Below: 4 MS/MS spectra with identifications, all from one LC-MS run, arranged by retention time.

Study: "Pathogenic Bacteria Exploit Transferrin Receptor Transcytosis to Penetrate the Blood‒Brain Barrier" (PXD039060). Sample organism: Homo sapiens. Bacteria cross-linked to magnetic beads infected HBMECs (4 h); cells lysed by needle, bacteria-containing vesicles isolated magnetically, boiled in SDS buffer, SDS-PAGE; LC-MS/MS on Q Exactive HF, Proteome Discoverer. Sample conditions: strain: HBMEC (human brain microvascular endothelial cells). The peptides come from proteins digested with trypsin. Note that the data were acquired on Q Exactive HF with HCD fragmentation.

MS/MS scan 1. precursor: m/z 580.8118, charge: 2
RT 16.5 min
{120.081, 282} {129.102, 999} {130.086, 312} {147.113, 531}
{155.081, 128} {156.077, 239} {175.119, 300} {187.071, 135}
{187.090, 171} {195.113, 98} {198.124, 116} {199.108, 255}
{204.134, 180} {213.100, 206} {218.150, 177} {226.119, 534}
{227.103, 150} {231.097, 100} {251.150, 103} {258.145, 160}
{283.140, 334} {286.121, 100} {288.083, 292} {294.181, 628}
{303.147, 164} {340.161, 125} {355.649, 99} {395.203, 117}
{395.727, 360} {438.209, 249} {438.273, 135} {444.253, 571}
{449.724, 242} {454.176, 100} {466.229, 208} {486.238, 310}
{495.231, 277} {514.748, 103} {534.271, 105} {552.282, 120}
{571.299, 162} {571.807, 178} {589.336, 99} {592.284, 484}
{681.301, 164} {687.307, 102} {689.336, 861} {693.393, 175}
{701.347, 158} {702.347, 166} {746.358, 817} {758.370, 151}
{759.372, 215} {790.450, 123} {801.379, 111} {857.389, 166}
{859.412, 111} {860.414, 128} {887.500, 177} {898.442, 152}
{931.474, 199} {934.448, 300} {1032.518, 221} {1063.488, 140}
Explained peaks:
| m/z | ion |
|---|---|
| 147.113 | y1 +K |
| 931.474 | y8 |
| 1032.518 | y9 +T |
| 129.102 | y1-H2O |
| 130.086 | y1-NH3 |
| 258.145 | y2-H2O |
| 571.807 | parent-H2O++ |
Hits: {"KTGQLDELEK": "fairly high, 90%"}
Cleavages seen: 3 of 9; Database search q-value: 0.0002; Protein's organism: Homo sapiens; Order taken from the database: G3-E9

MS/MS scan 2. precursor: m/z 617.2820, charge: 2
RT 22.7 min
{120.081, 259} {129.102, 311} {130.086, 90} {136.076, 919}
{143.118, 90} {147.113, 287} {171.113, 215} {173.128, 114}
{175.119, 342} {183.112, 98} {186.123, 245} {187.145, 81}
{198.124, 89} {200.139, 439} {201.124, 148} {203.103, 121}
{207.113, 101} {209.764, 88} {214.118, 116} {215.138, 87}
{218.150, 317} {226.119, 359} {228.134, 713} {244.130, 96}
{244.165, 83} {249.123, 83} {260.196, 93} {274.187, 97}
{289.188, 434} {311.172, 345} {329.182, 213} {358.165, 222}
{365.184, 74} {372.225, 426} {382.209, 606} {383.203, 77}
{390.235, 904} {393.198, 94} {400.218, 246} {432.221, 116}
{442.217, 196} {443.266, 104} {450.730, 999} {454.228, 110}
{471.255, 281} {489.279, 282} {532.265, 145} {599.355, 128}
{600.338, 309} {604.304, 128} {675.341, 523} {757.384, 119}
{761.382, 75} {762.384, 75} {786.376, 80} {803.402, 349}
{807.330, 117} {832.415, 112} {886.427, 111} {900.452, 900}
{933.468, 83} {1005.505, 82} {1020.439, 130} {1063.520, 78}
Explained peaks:
| m/z | ion |
|---|---|
| 175.119 | y1 +R |
| 432.221 | y4 +AAD |
| 807.330 | y7 +EMD |
| 1020.439 | y9 +NV |
| 214.118 | b2 +NV |
| 186.123 | a2 |
Hits: {"NVNVEMDAADR": "fairly high, 90%"}
Cleavages seen: 4 of 10; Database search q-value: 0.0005; Protein's organism: Homo sapiens; Order taken from the database: N1-V2, N3-V4, E5-D7, A8-D10

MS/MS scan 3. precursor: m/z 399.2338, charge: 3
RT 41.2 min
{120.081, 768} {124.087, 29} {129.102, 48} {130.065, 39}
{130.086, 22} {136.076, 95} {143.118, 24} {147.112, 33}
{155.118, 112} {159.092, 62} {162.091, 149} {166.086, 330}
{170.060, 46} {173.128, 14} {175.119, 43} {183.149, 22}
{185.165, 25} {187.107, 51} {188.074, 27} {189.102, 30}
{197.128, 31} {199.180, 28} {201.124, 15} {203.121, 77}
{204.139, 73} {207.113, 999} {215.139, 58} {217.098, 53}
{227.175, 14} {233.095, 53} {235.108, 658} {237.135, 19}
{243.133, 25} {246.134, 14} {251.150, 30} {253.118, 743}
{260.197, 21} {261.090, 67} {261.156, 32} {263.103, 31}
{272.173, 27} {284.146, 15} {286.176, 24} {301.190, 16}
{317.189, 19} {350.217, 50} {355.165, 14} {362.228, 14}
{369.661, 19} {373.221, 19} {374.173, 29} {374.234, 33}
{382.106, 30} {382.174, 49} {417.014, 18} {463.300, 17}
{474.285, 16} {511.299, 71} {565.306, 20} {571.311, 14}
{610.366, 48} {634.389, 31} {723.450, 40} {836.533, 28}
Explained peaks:
| m/z | ion |
|---|---|
| 147.112 | y1 +K |
| 261.156 | y2 +N |
| 511.299 | y4 +HL |
| 610.366 | y5 +V |
| 723.450 | y6 +L |
| 362.228 | y6++ |
| 836.533 | y7 +L |
| 129.102 | y1-H2O |
| 130.086 | y1-NH3 |
| 474.285 | y8-H2O++ |
| 203.121 | a2 |
Hits: {"VMELLVHLNK": "fairly high, 90%"}
Cleavages seen: 6 of 9; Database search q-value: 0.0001; Protein's organism: Homo sapiens; Order taken from the database: V1-E3, H7-L8

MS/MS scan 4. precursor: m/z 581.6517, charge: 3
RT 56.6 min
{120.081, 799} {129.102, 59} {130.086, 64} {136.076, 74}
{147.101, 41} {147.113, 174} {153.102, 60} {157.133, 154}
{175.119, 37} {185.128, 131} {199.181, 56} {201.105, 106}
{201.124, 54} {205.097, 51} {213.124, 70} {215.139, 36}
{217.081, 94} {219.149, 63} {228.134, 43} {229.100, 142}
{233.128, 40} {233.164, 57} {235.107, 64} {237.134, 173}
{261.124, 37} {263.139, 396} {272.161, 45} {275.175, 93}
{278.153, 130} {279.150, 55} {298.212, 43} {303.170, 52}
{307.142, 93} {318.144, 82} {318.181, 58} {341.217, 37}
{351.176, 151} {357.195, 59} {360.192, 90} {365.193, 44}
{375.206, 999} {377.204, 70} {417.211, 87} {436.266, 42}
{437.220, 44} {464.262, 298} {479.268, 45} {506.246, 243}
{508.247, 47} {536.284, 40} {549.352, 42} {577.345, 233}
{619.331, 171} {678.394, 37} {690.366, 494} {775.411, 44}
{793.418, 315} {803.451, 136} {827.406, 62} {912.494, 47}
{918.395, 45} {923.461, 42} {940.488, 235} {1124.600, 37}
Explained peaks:
| m/z | ion |
|---|---|
| 147.113 | y1 +K |
| 278.153 | y2 +M |
| 375.206 | y3 +P |
| 506.246 | y4 +M |
| 619.331 | y5 +L |
| 690.366 | y6 +A |
| 803.451 | y7 +L |
| 237.134 | b2 +VH |
| 351.176 | b3 +N |
| 464.262 | b4 +L |
| 577.345 | b5 +I |
| 678.394 | b6 +T |
| 793.418 | b7 +D |
| 940.488 | b8 +F |
| 1124.600 | b10 +LA |
| 129.102 | y1-H2O |
| 130.086 | y1-NH3 |
| 261.124 | y2-NH3 |
| 357.195 | y3-H2O |
| 775.411 | b7-H2O |
| 923.461 | b8-NH3 |
| 436.266 | a4 |
| 549.352 | a5 |
| 912.494 | a8 |
| 157.133 | LA-CO internal |
| 185.128 | LA internal |
| 201.105 | MP-CO internal |
| 215.139 | IT internal |
| 217.081 | TD internal |
| 228.134 | NL internal |
| 229.100 | MP internal |
| 298.212 | LAL internal |
| 341.217 | NLI internal |
| 365.193 | HNL internal |
| 120.081 | immonium F |
Hits: {"VHNLITDFLALMPMK": "high, 99%"}
Cleavages seen: 13 of 14; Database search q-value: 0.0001; Protein's organism: Homo sapiens; Order taken from the database: V1-H2